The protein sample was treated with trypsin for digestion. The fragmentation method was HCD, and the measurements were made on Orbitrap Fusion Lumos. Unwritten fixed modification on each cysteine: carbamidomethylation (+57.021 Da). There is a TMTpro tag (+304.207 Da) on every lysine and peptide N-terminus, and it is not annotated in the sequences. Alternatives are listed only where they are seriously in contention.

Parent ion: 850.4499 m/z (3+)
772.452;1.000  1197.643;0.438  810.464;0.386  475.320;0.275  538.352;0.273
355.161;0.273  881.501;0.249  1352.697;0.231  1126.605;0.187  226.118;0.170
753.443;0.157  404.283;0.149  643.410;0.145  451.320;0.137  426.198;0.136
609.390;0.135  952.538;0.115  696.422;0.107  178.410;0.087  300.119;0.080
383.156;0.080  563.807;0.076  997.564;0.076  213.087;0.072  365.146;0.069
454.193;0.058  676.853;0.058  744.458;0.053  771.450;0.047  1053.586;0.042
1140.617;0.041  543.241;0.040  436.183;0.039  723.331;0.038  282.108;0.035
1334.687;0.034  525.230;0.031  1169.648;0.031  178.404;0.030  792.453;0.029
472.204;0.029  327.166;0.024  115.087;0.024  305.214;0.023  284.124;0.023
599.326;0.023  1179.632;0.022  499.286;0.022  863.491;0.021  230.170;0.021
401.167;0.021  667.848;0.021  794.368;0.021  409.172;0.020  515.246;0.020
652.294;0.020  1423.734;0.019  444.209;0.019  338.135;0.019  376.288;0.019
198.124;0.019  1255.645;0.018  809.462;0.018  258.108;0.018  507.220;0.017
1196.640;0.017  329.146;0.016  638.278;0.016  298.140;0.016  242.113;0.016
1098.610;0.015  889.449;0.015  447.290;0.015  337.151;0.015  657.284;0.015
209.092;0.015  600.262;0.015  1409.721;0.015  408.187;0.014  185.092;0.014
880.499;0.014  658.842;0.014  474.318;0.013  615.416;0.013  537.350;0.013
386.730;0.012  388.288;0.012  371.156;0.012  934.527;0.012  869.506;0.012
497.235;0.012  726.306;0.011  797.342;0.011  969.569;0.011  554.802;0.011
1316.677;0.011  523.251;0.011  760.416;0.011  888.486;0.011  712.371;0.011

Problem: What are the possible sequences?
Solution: VAPAEPQEAPDSTAAGGSASK (0.99)

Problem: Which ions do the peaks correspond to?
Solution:
b5	772.45
b9	1197.64
y6	810.46
b2	475.32
y2	538.35
int EPQ	355.16
y7	881.50
y12	1352.70
b8	1126.61
int PQ	226.12
y5	753.44
b1	404.28
b4	643.41
y1	451.32
int AEPQ	426.20
y3	609.39
y8	952.54
y4	696.42
int PDS	300.12
b7	997.56
int PD	213.09
y12^2+	676.85
a5	744.46
y9	1053.59
y10	1140.62
int PDSTAA	543.24
int PDS-H2O	282.11
y12-H2O	1334.69
a9	1169.65
y6-H2O	792.45
int PDSTA	472.20
tag ion	305.21
int APD	284.12
b9-H2O	1179.63
y7-H2O	863.49
int PDST	401.17
y12-H2O^2+	667.85
int PAEPQE	652.29
y13	1423.73
a1	376.29
int PQ-CO	198.12
y11	1255.65
int QE	258.11
int QEA	329.15
int PQEAPD	638.28
int PAE	298.14
a8	1098.61
y16^2+	889.45
int EPQ-H2O	337.15
b11	1409.72
int PD-CO	185.09
a4	615.42
int APDS	371.16
y8-H2O	934.53
b6	869.51
a7	969.57
int PAEPQ	523.25
y13^2+	712.37

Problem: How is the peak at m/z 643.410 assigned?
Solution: m/z 643.410, ion b4, the first 4 residues (VAPA), charge 1+.

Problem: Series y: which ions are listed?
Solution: y1, y2, y3, y4, y5, y6, y7, y8, y9, y10, y11, y12, y13 and y16.

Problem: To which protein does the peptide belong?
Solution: Triokinase/FMN cyclase (TKFC, Q3LXA3), residues 352 to 372.